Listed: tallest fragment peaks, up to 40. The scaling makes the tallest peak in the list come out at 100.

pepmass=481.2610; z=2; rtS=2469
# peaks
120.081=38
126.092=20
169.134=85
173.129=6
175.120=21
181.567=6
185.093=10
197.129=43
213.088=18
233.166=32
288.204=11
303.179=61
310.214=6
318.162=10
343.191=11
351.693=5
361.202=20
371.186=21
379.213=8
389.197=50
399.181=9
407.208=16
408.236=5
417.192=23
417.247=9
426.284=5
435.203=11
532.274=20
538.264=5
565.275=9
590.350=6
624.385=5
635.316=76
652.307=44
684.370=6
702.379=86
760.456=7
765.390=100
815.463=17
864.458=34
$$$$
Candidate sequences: {"PVLSFDQR": "99%"}
Mods: none
Chemical formula: C43H68N12O13
Monoisotopic mass: 960.5029 Da
Error: +4.7 ppm
Bonds covered: 6 of 7
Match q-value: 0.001
Source protein: Ribosome biogenesis protein BRX1 (BRX1, Q08235)
Residues: 135-142
Protein's organism: Saccharomyces cerevisiae
Ions assigned: 120.081: imm. F | 169.134: a2 | 175.120: y1 | 197.129: b2 | 303.179: y2 | 310.214: b3 | 565.275: y4 | 652.307: y5 | 765.390: y6 | 864.458: y7

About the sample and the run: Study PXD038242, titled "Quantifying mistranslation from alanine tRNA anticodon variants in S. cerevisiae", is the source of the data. Species: Saccharomyces cerevisiae. Recorded for this sample: material: cells; medium: medium lacking leucine and uracil. Proteins were digested with trypsin. Mass spectrometer Orbitrap Eclipse, fragmentation HCD.